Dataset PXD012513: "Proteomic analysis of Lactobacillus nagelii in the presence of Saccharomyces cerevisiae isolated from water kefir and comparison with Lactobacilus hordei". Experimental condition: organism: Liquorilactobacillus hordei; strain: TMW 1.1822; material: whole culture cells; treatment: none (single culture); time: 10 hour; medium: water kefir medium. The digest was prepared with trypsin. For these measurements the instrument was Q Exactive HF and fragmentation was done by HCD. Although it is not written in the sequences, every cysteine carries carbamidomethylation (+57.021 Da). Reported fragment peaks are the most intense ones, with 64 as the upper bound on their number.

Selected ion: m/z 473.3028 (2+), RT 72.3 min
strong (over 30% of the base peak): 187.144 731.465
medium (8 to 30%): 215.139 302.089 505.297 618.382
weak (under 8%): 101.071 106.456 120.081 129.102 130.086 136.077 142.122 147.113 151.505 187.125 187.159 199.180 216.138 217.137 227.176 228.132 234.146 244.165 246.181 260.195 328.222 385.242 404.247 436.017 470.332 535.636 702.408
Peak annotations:
y1: 147.113
y2: 234.146
y4: 404.247
y5: 505.297
y6: 618.382
y7: 731.465
b2: 215.139
b3: 328.222
y1-H2O: 129.102
y1-NH3: 130.086
a2: 187.144
IL-CO internal: 199.180
IL internal: 227.176
LITG internal: 385.242
Candidate sequences:
#1 TILITGLSK | moderate
#2 TILLTGLSK | very weak
The I/L forms fit the peaks equally well.
Observed mass: 944.591 Da